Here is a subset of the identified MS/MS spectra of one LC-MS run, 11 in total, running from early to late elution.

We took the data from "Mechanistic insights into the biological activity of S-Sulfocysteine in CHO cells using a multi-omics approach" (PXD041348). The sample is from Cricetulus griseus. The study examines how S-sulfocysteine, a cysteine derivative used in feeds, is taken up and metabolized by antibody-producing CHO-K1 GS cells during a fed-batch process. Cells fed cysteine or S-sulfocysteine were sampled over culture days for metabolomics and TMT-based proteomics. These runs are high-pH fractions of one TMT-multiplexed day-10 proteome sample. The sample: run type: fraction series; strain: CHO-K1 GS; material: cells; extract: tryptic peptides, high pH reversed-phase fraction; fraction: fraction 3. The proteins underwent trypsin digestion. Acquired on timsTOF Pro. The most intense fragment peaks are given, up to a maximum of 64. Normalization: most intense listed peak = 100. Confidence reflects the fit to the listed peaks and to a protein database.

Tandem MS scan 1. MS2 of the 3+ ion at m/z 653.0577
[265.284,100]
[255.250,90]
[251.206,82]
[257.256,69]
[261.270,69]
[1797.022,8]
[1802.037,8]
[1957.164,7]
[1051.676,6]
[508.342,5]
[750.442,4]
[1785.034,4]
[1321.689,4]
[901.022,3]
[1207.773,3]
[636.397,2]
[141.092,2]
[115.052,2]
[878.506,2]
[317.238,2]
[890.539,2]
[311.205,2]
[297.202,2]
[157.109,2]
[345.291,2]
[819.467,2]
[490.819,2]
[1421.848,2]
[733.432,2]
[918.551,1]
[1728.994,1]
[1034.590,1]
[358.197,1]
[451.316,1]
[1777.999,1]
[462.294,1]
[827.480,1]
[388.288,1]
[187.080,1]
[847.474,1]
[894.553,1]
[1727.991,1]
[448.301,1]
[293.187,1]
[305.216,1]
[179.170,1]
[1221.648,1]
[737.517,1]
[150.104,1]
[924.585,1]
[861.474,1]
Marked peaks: 451.316 -> y1+, 508.342 -> y2+, 636.397 -> y3+, 750.442 -> y4+, 878.506 -> y5+, 1034.590 -> y7+, 737.517 -> b1+, 462.294 -> b3++, 861.474 -> y5-NH3+, 1957.164 -> p+, 305.216 -> cleaved tag
Putative peptide: (tmtpro)-K(tmtpro)GEGVQNQGK(tmtpro) - fairly high, 90%

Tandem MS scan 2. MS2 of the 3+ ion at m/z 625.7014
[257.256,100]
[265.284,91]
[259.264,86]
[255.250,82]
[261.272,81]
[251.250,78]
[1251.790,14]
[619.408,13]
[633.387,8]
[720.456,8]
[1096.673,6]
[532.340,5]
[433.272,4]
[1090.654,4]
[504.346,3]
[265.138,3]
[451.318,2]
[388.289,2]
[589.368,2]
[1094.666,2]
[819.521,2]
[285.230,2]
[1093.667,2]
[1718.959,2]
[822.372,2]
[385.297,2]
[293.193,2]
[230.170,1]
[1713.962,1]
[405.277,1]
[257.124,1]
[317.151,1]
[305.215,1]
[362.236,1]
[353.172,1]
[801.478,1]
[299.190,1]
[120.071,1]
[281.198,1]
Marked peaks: 451.318 -> y1+, 822.372 -> b4+, 305.215 -> cleaved tag
Putative peptide: (tmtpro)-NQC(cam)DGIK(tmtpro)K(tmtpro) - fairly high, 85%
Further peaks fit a co-eluting peptide: (tmtpro)-GAVTPAK(tmtpro)/2 at m/z 626.40, with 433.272 -> b2+, 532.340 -> b3+, 619.408 -> y3+, 633.387 -> b4+, 720.456 -> y4+, 801.478 -> b6+, 819.521 -> y5+

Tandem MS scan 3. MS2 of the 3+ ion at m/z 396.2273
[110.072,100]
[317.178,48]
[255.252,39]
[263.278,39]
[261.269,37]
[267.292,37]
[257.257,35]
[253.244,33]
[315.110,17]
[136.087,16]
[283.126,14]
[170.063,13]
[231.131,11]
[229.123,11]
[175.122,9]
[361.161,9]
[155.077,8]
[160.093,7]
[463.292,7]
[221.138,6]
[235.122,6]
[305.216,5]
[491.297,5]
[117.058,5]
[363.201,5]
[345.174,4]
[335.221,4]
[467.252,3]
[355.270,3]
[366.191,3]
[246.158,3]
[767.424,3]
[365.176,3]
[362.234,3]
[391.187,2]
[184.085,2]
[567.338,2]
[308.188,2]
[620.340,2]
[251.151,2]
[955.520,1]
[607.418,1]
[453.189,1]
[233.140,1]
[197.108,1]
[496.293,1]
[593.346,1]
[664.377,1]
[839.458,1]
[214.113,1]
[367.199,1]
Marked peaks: 175.122 -> y1+, 246.158 -> y2+, 567.338 -> y5+, 491.297 -> b1+, 620.340 -> b2+, 366.191 -> y3-NH3+, 110.072 -> imm. H, 305.216 -> cleaved tag
Putative peptide: (tmtpro)-WEALHAR - high, 98%

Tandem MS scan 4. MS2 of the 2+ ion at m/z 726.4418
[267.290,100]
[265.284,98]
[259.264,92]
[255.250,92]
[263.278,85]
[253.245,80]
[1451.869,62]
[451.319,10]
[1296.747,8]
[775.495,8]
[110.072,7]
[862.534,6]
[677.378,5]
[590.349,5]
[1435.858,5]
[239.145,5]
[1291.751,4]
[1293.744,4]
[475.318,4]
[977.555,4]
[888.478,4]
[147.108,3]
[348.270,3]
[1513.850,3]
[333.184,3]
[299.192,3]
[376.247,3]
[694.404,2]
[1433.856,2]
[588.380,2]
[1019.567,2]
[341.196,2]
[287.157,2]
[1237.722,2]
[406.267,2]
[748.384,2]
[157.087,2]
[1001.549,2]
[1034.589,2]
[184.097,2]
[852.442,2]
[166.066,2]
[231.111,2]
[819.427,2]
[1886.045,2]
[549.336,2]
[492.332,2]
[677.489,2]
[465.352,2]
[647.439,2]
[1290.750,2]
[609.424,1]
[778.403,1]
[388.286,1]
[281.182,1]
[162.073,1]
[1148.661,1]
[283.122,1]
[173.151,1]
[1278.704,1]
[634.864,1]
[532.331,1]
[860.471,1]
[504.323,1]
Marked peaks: 451.319 -> y1+, 775.495 -> y4+, 862.534 -> y5+, 977.555 -> y6+, 376.247 -> b1+, 475.318 -> b2+, 590.349 -> b3+, 677.378 -> b4+, 888.478 -> b6+, 1001.549 -> b7+, 1451.869 -> p+
Putative peptide: (tmtpro)-AVDSPNIK(tmtpro) - fairly high, 90%

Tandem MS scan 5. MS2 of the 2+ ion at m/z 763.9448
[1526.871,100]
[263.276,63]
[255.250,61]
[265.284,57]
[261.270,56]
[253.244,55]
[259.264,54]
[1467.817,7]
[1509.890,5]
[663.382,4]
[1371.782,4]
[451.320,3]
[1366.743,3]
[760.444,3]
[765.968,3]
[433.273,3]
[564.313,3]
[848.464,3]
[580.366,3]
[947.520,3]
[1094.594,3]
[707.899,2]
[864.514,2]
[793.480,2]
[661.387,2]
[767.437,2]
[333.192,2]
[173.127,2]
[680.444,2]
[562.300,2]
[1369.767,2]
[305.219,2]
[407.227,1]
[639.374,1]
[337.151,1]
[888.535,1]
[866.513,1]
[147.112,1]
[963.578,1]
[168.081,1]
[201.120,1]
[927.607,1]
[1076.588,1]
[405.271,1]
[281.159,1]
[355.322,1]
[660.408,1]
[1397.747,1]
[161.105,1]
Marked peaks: 451.320 -> y1+, 580.366 -> y2+, 793.480 -> y4+, 864.514 -> y5+, 963.578 -> y6+, 433.273 -> b1+, 564.313 -> b2+, 663.382 -> b3+, 848.464 -> b5+, 947.520 -> b6+, 1076.588 -> b7+
Putative peptide: (tmtpro)-QMVANVEK(tmtpro) - fairly high, 90%

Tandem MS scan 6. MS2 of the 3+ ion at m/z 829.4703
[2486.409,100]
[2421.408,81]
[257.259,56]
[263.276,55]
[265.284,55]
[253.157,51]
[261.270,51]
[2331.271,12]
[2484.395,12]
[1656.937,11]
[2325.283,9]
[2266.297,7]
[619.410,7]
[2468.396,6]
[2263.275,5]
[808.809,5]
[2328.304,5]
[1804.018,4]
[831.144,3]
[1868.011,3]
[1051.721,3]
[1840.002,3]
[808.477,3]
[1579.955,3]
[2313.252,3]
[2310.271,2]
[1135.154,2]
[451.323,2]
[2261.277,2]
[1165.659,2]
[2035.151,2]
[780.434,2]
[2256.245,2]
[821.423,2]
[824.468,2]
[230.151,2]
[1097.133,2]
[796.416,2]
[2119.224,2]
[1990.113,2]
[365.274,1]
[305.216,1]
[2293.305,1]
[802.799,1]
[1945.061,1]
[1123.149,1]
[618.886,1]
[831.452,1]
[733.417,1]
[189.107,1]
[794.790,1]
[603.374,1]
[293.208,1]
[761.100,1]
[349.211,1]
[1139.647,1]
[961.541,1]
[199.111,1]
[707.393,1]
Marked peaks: 451.323 -> y1+, 619.410 -> y3+, 1051.721 -> y4+, 1579.955 -> y9+, 961.541 -> y12++, 2035.151 -> y13+, 1868.011 -> b11+, 1804.018 -> b11-CH4SO+, 2486.409 -> p+, 305.216 -> cleaved tag
Putative peptide: (tmtpro)-M(ox)LENVEVNGEK(tmtpro)PAK(tmtpro) - fairly high, 90%

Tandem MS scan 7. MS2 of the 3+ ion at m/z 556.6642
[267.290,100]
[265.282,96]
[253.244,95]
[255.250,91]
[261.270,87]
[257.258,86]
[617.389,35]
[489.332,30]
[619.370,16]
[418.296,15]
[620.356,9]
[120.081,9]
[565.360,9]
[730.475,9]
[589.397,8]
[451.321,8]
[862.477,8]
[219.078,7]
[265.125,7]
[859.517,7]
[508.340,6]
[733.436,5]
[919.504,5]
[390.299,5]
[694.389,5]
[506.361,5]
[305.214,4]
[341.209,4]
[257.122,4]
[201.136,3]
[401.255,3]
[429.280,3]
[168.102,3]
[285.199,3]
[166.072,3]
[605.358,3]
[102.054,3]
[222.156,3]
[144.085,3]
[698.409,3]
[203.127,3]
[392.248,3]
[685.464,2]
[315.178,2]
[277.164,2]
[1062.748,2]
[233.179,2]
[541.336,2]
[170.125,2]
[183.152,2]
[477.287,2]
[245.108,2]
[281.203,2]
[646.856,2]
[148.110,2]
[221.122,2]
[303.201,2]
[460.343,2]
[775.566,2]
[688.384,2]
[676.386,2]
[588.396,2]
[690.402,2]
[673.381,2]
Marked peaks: 451.321 -> y1+, 508.340 -> y2+, 392.248 -> b1+, 620.356 -> b3+, 733.436 -> b4+, 862.477 -> b5+, 919.504 -> b6+, 619.370 -> y3-NH3+, 102.054 -> imm. E, 305.214 -> cleaved tag
Putative peptide: (tmtpro)-SLDLEGLQGK(tmtpro) - fairly high, 90%

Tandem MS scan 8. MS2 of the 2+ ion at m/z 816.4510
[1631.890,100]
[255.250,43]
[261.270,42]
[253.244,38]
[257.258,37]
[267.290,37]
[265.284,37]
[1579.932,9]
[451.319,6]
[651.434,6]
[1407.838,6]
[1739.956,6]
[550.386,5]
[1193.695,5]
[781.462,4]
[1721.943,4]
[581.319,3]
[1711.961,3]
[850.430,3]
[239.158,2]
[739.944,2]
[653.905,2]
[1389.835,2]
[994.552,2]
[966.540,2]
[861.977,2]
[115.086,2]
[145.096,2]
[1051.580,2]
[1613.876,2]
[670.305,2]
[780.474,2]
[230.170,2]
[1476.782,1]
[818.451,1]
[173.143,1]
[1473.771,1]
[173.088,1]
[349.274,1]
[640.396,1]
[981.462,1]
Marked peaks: 451.319 -> y1+, 651.434 -> y3+, 994.552 -> y6+, 1051.580 -> y7+, 581.319 -> b2+, 850.430 -> b5+, 981.462 -> b6+, 1631.890 -> p+
Putative peptide: (tmtpro)-FEGPDMSLK(tmtpro) - fairly high, 90%

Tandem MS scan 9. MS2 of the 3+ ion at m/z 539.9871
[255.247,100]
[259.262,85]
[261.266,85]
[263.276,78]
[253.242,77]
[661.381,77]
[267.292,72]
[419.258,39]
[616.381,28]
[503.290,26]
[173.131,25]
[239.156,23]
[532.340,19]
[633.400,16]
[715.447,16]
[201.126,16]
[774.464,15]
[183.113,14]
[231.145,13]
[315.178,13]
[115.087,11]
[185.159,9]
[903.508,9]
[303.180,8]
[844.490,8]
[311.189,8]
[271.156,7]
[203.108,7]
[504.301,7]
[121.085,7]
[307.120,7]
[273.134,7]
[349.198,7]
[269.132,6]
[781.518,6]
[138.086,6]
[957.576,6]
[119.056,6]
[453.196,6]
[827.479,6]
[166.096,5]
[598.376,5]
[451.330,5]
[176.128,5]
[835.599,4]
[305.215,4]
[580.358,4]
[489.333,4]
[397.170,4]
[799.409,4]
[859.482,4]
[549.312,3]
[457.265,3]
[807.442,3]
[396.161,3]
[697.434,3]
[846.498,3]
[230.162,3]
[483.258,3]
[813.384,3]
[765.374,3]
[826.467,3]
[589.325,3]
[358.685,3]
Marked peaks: 303.180 -> y2+, 503.290 -> y4+, 616.381 -> y5+, 715.447 -> y6+, 844.490 -> y7+, 957.576 -> y8+, 419.258 -> b1+, 532.340 -> b2+, 661.381 -> b3+, 774.464 -> b4+, 903.508 -> b5+, 598.376 -> y5-H2O+, 697.434 -> y6-H2O+, 826.467 -> y7-H2O+, 633.400 -> a3+, 305.215 -> cleaved tag
Putative peptide: (tmtpro)-NLELEVLSLQR - high, 99%

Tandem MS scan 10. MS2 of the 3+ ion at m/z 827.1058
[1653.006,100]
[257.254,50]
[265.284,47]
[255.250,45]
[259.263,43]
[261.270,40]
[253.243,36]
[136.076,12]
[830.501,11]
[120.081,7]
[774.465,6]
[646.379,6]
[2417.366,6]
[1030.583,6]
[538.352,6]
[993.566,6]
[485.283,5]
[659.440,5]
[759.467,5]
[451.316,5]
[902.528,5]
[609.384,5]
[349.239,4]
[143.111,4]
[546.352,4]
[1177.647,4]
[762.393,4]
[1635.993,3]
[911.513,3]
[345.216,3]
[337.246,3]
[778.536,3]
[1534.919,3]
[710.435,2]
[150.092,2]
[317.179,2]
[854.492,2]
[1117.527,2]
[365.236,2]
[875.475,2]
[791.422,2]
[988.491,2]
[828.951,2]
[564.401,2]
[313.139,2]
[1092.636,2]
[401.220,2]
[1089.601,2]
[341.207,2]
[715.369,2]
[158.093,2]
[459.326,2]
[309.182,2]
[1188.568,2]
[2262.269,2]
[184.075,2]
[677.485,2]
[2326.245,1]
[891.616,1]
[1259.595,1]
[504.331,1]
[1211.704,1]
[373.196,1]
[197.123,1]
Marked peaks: 485.283 -> y4+, 715.369 -> y6+, 988.491 -> y8+, 1117.527 -> y9+, 1188.568 -> y10+, 1259.595 -> y11+, 646.379 -> b3+, 759.467 -> b4+, 830.501 -> b5+, 993.566 -> b6+, 1092.636 -> b7+, 158.093 -> y1-NH3+, 136.076 -> imm. Y
Putative peptide: (tmtpro)-QVNLAYVQAAEC(cam)LTEPVNR - fairly high, 90%

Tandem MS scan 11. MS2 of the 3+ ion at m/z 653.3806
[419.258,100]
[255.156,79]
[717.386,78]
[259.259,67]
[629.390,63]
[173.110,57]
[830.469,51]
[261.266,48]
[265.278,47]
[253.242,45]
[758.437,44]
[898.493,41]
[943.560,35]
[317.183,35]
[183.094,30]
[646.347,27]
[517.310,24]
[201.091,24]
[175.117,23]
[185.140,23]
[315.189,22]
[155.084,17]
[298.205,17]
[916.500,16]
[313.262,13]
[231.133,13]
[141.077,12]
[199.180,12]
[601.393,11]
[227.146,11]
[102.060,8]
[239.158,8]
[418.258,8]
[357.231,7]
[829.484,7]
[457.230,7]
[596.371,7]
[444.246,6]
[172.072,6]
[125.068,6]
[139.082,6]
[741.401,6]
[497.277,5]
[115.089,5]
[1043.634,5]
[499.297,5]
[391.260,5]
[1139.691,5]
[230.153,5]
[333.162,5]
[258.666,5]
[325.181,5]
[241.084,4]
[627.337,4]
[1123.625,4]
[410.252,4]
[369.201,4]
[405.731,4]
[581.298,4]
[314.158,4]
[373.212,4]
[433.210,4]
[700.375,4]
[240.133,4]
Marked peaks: 175.117 -> y1+, 517.310 -> y5+, 646.347 -> y6+, 717.386 -> y7+, 830.469 -> y8+, 943.560 -> y9+, 419.258 -> b1+, 629.390 -> b3+, 758.437 -> b4+, 829.484 -> b5+, 916.500 -> b6+, 499.297 -> y5-H2O+, 700.375 -> y7-NH3+, 741.401 -> b4-NH3+, 898.493 -> b6-H2O+, 391.260 -> a1+, 601.393 -> a3+
Putative peptide: (tmtpro)-NPIEASVLLAEASLAR - high, 99%